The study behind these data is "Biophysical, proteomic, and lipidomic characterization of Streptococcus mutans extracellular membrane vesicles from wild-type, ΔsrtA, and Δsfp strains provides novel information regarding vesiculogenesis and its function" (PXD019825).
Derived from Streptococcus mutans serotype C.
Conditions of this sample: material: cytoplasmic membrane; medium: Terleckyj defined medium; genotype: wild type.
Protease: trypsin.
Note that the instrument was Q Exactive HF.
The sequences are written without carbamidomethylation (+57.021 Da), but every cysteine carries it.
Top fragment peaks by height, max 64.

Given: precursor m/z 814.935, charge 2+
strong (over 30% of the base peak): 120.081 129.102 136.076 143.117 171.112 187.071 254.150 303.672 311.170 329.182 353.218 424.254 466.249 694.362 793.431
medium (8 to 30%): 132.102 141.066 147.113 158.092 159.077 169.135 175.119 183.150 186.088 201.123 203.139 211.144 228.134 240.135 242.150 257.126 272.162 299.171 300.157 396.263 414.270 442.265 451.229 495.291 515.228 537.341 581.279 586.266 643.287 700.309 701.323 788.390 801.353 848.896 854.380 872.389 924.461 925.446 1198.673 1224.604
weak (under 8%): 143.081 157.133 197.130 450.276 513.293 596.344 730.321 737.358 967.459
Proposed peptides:
- ALGGFDKVYPMFKR, 90%
Molecular formula: C77H117N19O18S; Theoretical neutral mass: 1627.8545 Da; Share of listed intensity explained: 16%; Source protein: Serine hydrolase (IGS65_004845, A0AAX1JYJ1); Residues: 213-226; Species: Streptococcus mutans; Order taken from the database: A1-G3, F5-M11, F12-K13
Peak labels: F immonium 120.081; Y immonium 136.076; a(2) 157.133; y(1)-17 158.092; y(1) 175.119; b(3) 242.150; b(4) 299.171; y(3) 450.276; y(11)(2+) 694.362